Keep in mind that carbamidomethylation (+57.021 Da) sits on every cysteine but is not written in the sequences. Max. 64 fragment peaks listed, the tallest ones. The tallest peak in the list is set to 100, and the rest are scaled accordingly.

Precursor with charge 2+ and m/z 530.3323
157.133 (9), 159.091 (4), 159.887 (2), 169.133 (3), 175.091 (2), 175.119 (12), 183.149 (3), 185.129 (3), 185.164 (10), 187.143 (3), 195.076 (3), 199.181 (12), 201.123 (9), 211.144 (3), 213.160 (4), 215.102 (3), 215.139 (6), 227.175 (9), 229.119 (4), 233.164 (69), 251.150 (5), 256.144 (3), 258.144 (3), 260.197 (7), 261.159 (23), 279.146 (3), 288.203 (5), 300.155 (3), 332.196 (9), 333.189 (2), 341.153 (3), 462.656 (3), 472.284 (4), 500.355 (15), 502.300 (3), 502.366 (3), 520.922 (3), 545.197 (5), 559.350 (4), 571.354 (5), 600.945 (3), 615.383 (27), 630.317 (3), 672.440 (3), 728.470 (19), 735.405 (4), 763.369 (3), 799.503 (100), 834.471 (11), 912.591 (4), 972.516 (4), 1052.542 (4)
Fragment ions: [(175.12, "y1 +R"), (288.20, "y2 +I"), (500.36, "y4 +VI"), (615.38, "y5 +D"), (728.47, "y6 +I"), (799.50, "y7 +A"), (912.59, "y8 +I"), (261.16, "b2 +FI"), (332.20, "b3 +A"), (233.16, "a2"), (157.13, "int IA-CO"), (185.13, "int IA"), (185.16, "int VI-CO"), (199.18, "int II-CO"), (201.12, "int ID-CO"), (213.16, "int VI"), (215.10, "int DV"), (227.18, "int II"), (229.12, "int ID"), (300.16, "int AID")]
ID: FIAIDVIIR, 99%
Molecular formula: C51H86N12O12
Theoretical neutral mass: 1058.6488 Da
Cleavages seen: 7 of 8
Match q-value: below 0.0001
Precursor neutral mass: 1058.650 Da
Order taken from the database: V6-I7

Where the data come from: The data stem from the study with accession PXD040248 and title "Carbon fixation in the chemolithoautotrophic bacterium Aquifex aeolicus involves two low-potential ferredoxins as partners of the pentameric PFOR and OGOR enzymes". Sampled organism(s): Aquifex aeolicus. Sample conditions: strain: VF5; material: cells; medium: SME mineral medium with thiosulfate under H2/CO2; time: late exponential phase; extract: total protein extract (5% SDS), S-Trap digestion. Proteins were subjected to digestion with trypsin. Mass spectrometer Q Exactive, fragmentation HCD.